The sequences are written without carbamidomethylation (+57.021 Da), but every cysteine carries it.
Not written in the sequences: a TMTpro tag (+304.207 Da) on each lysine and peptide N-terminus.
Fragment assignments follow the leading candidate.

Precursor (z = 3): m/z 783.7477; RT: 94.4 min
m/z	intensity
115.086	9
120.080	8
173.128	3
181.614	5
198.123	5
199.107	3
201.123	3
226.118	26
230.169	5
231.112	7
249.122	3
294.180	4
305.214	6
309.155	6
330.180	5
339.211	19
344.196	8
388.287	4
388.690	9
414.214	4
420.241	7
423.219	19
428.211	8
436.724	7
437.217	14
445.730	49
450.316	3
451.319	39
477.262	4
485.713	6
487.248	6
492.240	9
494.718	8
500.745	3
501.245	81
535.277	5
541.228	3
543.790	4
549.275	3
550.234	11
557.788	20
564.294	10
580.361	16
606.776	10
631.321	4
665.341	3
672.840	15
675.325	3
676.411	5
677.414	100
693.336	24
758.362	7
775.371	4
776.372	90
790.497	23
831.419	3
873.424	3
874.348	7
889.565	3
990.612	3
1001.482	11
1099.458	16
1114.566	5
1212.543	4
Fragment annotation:
  451.319 y1 +K
  580.361 y2 +E
  677.414 y3 +P
  339.211 y3++
  790.497 y4 +L
  889.565 y5 +V
  990.612 y6 +T
  420.241 b1 +D
  477.262 b2 +G
  564.294 b3 +S
  693.336 b4 +E
  874.348 b5 +T[Phospho]
  1099.458 b7 +PQ
  1212.543 b8 +L
  675.325 b4-H2O
  776.372 b5-H3PO4
  873.424 b6-H3PO4
  1001.482 b7-H3PO4
  1114.566 b8-H3PO4
  665.341 a4
  173.128 int. TV-CO
  198.123 int. PQ-CO
  201.123 int. TV
  226.118 int. PQ
  231.112 int. FT-H2O
  249.122 int. FT
  120.080 immonium F
  305.214 whole tag
Potential peptides:
- DGSET[Phospho]PQLFTVLPEK (99%)
Elemental formula: C90[13C]14H168N19[15N]4O35P
Calculated monoisotopic mass: 2348.2162 Da
Intensity explained: 55%
Protein match: Splicing factor 3B subunit 2 (SF3B2, Q13435)
Protein positions: 776-790
Termini: one end was not made by the enzyme
Order taken from the database: P6-Q7

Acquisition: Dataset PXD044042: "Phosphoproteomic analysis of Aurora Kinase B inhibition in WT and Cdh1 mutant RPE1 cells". Organism of origin: Homo sapiens. Sample conditions: strain: RPE1; material: cells; tmt mix: wild type and Cdh1 mutant, barasertib and untreated. Peptides were produced with trypsin as the protease. MS2 spectra: HCD, acquired on Orbitrap Eclipse.